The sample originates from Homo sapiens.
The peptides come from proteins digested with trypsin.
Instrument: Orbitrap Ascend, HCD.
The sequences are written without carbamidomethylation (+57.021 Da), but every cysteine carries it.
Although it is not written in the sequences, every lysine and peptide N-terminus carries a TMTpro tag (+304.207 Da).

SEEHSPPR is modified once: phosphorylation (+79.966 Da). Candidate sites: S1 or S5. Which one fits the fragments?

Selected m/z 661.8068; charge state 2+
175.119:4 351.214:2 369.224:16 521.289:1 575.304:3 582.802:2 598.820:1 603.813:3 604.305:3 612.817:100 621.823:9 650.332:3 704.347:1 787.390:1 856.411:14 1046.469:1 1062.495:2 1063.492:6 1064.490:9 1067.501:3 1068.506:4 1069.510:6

ion(s): b_2 at 521.289, b_3 at 650.332 and b_4 at 787.390 | fits: S5 | does not fit: S1. Site = S5; peptide = SEEHS[Phospho]PPR.

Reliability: 0.99
Peaks accounted for:
175.12 y_1
351.21 y_3-H2O
369.22 y_3
521.29 b_2
575.30 y_5-H3PO4
612.82 precursor-H3PO4^2
650.33 b_3
704.35 y_6-H3PO4
787.39 b_4
856.41 b_5-H3PO4